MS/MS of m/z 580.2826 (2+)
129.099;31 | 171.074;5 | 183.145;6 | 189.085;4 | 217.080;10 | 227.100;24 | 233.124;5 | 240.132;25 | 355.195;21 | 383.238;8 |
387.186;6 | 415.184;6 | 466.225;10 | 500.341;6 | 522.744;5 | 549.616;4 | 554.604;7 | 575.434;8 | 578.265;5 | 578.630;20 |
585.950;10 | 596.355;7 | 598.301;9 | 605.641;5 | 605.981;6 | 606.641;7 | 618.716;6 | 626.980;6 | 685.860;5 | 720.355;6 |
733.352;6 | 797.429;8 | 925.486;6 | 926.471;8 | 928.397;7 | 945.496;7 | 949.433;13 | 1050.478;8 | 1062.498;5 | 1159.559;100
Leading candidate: SGIEYGFSTAK 60%
Assignments: 387.186 (b4); 240.132 (b3-H2O); 1159.559 (parent)

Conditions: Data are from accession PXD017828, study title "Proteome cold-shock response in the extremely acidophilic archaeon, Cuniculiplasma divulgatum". The sample was prepared from Cuniculiplasma divulgatum. The study asks how the acidophilic archaeon Cuniculiplasma divulgatum responds to a short cold shock. Triplicate exponential cultures grown at 37 °C were split; one half was placed at 0 °C for 3 h while the other half stayed at 37 °C, and intracellular proteomes were compared by label-free quantification. Proteins were proteolysed with trypsin.